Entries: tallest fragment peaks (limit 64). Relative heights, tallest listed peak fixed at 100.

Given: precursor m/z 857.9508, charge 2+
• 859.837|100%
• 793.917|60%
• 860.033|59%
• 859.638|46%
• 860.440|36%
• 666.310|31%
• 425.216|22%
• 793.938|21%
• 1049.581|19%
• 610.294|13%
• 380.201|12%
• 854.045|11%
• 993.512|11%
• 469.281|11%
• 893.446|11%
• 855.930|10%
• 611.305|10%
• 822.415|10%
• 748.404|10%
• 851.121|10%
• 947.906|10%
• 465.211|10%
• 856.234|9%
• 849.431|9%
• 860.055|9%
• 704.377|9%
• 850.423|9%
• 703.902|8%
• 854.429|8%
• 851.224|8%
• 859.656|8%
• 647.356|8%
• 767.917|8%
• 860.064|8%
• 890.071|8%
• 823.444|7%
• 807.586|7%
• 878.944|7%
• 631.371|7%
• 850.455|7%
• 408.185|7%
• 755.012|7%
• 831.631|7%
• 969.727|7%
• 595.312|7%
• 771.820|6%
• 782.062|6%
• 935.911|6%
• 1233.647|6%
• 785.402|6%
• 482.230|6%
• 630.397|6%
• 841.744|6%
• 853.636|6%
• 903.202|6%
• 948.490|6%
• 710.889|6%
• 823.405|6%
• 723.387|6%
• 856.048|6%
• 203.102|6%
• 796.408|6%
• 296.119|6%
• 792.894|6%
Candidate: GAPAQGQLVARPSSVNY
Estimated confidence: 99%
PTMs: none
Formula: C74H119N23O24
Calculated monoisotopic mass: 1713.8798 Da
Precursor error: +4.2 ppm
Explained intensity: 27%
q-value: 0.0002
Protein match: Syntenin-1 (Sdcbp, O08992)
Position in protein: 76-92
Precursor neutral mass: 1713.887 Da
Fragment annotation:
ion	m/z
y2	296.12
b5-17	408.19
b5	425.22
b6-17	465.21
b6	482.23
b7	610.29
y6	666.31
b8	723.39
y15-17^2	785.40
y15^2	793.92
y7	822.42
p-17^2	849.43
y8	893.45
b11	1049.58
b13	1233.65

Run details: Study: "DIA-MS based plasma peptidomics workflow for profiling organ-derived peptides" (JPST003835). Organism of origin: Mus musculus. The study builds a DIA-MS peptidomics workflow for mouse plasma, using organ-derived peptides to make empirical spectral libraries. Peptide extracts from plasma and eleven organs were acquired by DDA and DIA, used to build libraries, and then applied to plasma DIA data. Sample details: material: cerebellum; extract: endogenous peptide extract. Digestion enzyme: none used. Acquisition was done on timsTOF HT.